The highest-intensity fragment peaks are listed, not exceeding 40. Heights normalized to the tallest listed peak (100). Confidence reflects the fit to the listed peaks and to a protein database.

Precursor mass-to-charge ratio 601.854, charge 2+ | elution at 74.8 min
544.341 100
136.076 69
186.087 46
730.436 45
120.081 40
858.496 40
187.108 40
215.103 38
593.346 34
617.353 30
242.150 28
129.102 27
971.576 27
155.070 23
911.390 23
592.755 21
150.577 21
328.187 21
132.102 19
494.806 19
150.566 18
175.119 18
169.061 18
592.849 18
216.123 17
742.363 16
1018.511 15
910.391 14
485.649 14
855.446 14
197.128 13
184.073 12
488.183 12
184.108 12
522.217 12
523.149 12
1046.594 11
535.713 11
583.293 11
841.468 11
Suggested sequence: DVLQIFRVGR - 0.99
Modified residues: none; Calculated monoisotopic mass: 1201.6931 Da; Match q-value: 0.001; Precursor neutral mass: 1201.693 Da; Order not fixed by the main ion series: Q4-V8
Annotation:
y9++ 544.341
y6-NH3 730.436
immonium F 120.081
y7-NH3 858.496
a2 187.108
b2 215.103
prec-NH3++ 593.346
y5-NH3 617.353
internal-LQ 242.150
b8 971.576
b3 328.187
y8++ 494.806
y1 175.119
prec-H2O++ 592.849

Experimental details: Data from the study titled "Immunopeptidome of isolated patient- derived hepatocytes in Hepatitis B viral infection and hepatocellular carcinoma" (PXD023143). Sample species: Homo sapiens. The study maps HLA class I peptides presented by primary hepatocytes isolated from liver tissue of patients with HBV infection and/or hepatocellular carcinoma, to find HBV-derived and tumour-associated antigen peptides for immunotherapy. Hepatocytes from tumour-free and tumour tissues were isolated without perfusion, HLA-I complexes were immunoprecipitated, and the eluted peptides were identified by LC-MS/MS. Recorded for this sample: extract: HLA-I bound peptides (immunoprecipitation). These peptides were analyzed without prior protease digestion. Instrument = Orbitrap Fusion Lumos; fragmentation = HCD.